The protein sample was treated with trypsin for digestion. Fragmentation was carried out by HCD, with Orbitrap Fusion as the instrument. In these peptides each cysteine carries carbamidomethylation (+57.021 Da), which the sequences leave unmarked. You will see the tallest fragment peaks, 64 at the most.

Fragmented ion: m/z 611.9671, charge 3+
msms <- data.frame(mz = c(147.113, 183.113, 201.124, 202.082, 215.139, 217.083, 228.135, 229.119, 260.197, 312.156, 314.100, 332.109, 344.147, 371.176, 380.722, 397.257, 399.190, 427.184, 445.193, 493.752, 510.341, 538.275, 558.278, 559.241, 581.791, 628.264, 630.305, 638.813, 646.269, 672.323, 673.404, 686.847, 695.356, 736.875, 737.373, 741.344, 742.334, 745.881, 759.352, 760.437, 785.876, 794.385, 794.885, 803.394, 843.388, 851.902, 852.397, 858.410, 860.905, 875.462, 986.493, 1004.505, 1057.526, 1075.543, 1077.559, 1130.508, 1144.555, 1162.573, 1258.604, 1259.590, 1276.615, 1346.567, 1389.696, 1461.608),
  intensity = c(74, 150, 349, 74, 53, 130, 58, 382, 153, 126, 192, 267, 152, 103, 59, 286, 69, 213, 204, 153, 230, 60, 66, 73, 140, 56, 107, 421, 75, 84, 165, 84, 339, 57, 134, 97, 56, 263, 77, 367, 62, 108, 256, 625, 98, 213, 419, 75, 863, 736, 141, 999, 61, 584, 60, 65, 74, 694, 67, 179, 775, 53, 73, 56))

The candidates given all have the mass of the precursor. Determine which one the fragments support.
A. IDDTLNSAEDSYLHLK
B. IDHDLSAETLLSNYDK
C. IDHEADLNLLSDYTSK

Option: A; peptide: IDDTLNSAEDSYLHLK. Matched b and y ion counts: 26 for A, 4 for B and 4 for C.

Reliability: 0.99
Assignments: y1 147.113; y2 260.197; y3 397.257; y4 510.341; y5 673.404; y6 760.437; y6^2+ 380.722; y7 875.462; y8 1004.505; y9 1075.543; y9^2+ 538.275; y10 1162.573; y10^2+ 581.791; y11 1276.615; y11^2+ 638.813; y12 1389.696; y12^2+ 695.356; y13^2+ 745.881; y14^2+ 803.394; y15^2+ 860.905; b2 229.119; b3 344.147; b4 445.193; b5 558.278; b6 672.323; b7 759.352; y8-18 986.493; y8-18^2+ 493.752; y9-18 1057.526; y11-18 1258.604; y11-17 1259.590; y11-17^2+ 630.305; y12-17^2+ 686.847; y13-18^2+ 736.875; y13-17^2+ 737.373; y14-18^2+ 794.385; y14-17^2+ 794.885; y15-18^2+ 851.902; y15-17^2+ 852.397; b4-18 427.184; b7-18 741.344; b7-17 742.334; a2 201.124; int NS 202.082; int TL 215.139; int DT 217.083; int LN 228.135; int DDT-18 314.100; int DDT 332.109